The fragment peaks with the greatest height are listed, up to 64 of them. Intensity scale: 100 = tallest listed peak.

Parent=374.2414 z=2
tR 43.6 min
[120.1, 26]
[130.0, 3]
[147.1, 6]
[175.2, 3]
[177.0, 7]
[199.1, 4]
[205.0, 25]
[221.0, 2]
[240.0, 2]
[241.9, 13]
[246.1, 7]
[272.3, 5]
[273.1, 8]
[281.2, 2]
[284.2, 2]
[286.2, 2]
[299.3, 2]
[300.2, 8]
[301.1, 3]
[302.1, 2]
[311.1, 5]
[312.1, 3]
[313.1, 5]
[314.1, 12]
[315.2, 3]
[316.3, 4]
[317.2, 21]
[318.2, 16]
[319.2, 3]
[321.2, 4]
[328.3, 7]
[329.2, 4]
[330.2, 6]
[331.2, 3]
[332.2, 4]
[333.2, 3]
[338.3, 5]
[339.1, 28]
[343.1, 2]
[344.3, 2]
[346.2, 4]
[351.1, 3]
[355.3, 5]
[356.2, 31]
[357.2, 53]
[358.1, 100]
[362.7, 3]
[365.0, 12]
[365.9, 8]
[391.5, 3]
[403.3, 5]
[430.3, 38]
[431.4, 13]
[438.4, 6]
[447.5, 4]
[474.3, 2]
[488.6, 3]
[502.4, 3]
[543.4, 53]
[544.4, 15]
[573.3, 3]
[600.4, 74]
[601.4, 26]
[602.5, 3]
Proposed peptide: FGLLAVK - 0.99
Modified residues: none; Elemental formula: C37H62N8O8; Theoretical neutral mass: 746.4691 Da; Precursor error: -1.1 ppm; Intensity explained: 38%; Bonds covered: 6 of 6; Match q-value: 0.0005
Fragment annotation: 600.4 y6, 543.4 y5, 430.3 y4, 205.0 b2, 317.2 y3, 318.2 b3, 544.4 y5 13C, 431.4 y4 13C, 300.2 b3-H2O or y3-NH3, 246.1 y2, 177.0 a2, 147.1 y1

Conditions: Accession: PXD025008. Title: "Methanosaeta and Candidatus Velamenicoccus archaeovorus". The sample: run type: fraction series; organism: Methanosaeta and Candidatus Velamenicoccus archaeovorus (enrichment culture); material: cells; medium: methanogenic medium with limonene as carbon source; fraction: gel slice 01. Peptides were generated by digestion with trypsin. Run on LTQ Orbitrap Velos, fragmented with CID. Fragments were measured at unit resolution, so match them within 0.5 m/z.